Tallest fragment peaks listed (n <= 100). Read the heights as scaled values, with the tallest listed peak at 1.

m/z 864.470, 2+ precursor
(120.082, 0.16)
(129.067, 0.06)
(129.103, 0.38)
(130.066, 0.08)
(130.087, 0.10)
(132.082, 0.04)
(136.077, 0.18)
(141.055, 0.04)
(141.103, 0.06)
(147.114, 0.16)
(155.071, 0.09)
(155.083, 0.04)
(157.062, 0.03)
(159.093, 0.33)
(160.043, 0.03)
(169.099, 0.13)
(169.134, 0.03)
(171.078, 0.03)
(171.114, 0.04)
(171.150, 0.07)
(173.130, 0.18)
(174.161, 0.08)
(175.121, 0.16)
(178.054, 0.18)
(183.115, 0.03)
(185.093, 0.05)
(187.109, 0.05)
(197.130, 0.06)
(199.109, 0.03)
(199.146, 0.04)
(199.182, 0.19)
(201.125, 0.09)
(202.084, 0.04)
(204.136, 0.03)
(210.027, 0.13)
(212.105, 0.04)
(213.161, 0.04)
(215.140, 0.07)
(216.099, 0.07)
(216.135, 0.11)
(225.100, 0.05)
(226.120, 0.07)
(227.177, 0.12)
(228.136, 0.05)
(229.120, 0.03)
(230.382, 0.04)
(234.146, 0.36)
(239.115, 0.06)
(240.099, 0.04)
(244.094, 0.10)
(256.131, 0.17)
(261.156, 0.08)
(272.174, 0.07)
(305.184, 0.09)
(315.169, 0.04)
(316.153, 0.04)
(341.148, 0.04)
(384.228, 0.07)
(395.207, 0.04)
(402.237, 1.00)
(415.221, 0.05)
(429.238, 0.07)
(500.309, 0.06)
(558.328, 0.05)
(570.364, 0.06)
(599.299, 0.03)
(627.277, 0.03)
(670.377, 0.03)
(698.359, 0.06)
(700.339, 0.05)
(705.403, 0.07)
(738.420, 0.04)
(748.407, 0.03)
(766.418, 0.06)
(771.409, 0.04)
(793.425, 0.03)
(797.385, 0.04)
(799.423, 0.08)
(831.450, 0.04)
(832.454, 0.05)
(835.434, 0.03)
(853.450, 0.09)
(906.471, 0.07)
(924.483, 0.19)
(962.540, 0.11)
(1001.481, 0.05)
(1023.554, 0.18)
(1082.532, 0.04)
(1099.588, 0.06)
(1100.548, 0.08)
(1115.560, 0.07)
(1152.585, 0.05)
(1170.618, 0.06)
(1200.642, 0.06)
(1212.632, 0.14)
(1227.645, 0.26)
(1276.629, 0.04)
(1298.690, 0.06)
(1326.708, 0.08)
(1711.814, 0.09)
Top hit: ILSDVTHSAVFGVPASK (secure)
Mods: none
Elemental formula: C78H126N20O24
Share of listed intensity explained: 59%
Backbone bonds with an ion: 14 of 16
Protein's organism: Homo sapiens
Residues whose order the peaks leave open: S3-D4
Peak annotations:
  120.082 imm. F
  129.103 y1-H2O
  130.087 y1-NH3
  141.103 internal PA-CO
  147.114 y1
  169.099 internal PA
  169.134 internal VP-CO
  171.114 internal AV
  173.130 internal LS-CO
  183.115 internal LS-H2O
  197.130 internal VP
  199.182 a2
  201.125 internal LS
  216.135 y2-H2O
  225.100 internal HS
  227.177 b2
  234.146 y2
  239.115 internal TH
  256.131 internal PAS
  305.184 y3
  316.153 internal LSD
  384.228 y4-H2O
  395.207 internal HSAV
  402.237 y4
  415.221 internal LSDV
  429.238 b4
  558.328 y6
  705.403 y7
  738.420 a7
  748.407 b7-H2O
  766.418 b7
  799.423 y16-NH3²⁺
  835.434 b8-H2O
  853.450 b8
  906.471 b9-H2O
  924.483 b9
  962.540 y10
  1023.554 b10
  1099.588 y11
  1170.618 b11
  1200.642 y12
  1227.645 b12
  1326.708 b13

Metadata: This sample is of Homo sapiens origin. The sample: strain: Jurkat clone E6-1; material: cells; medium: RPMI-1640 with 10% FBS. enzyme=trypsin. Instrument used: Q Exactive. Fragment m/z values are singly charged equivalents where a charge could be assigned, and as recorded otherwise.